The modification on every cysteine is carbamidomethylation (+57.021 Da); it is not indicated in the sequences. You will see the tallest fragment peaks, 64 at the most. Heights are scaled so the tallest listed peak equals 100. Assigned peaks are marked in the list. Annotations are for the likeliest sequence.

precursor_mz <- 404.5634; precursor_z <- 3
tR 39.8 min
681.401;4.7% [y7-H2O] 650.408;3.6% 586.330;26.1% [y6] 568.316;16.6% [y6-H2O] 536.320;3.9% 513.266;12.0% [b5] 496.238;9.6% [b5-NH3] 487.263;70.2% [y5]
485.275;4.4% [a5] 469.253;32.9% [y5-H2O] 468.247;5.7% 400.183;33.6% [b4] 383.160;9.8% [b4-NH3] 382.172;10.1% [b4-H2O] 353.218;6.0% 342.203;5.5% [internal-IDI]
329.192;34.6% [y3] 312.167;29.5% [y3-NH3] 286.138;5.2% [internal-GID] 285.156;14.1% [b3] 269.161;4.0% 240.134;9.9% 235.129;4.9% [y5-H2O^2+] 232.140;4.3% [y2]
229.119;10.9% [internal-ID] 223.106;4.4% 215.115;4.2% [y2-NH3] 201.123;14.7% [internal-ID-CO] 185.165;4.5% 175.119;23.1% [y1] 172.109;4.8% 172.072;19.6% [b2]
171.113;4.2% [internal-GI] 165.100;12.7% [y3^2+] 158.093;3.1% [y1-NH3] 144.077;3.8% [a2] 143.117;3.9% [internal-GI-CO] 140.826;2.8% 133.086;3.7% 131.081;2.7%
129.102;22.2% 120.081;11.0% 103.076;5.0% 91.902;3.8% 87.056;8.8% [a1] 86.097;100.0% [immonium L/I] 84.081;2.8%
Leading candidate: NGIDILVGTPGR (prob. 0.99)
Modified residues: none
Precursor mass error: +1.1 ppm
Explained intensity: 84%
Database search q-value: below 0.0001
Observed mass: 1210.668 Da

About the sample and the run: Organism: Homo sapiens. Sample details: strain: HEK293T; material: cells; treatment: paclitaxel (mitotic arrest); time: mitosis; medium: DMEM with 10% fetal bovine serum; extract: anti-FLAG immunoprecipitation, in-gel digest. Peptides were generated by digestion with trypsin. The instrument was Q Exactive HF, and the fragmentation method was HCD.